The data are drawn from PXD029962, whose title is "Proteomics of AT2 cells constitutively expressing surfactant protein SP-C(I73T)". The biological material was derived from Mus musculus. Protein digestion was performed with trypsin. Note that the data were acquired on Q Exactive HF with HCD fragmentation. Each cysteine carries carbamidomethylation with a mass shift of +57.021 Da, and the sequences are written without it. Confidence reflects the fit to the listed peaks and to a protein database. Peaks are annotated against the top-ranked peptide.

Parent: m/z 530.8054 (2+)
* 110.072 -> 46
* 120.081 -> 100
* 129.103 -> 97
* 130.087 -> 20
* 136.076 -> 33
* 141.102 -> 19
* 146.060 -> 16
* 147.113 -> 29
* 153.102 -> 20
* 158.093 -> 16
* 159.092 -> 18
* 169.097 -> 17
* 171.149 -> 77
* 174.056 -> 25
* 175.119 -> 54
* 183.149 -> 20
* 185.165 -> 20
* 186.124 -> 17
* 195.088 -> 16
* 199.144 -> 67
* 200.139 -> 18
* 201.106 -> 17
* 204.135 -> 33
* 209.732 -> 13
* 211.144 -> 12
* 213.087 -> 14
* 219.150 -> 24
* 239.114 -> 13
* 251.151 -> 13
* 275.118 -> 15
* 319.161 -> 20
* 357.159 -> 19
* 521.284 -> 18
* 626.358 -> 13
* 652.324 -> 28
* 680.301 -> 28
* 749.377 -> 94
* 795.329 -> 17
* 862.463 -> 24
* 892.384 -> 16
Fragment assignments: y1 175.119, y4 521.284, y5 652.324, y6 749.377, y7 862.463, b2 199.144, y1-17 158.093, a2 171.149, LP-28 internal 183.149, LP internal 211.144, PMQ internal 357.159, imm(F) 120.081
Putative peptide: VVLPMQFAR (0.99)
PTMs: none | Protein match: Trafficking protein particle complex subunit 10 (Trappc10, Q3TLI0) | Residues: 578-586 | Organism: Mus musculus | Stretches of unproven order: Q6-A8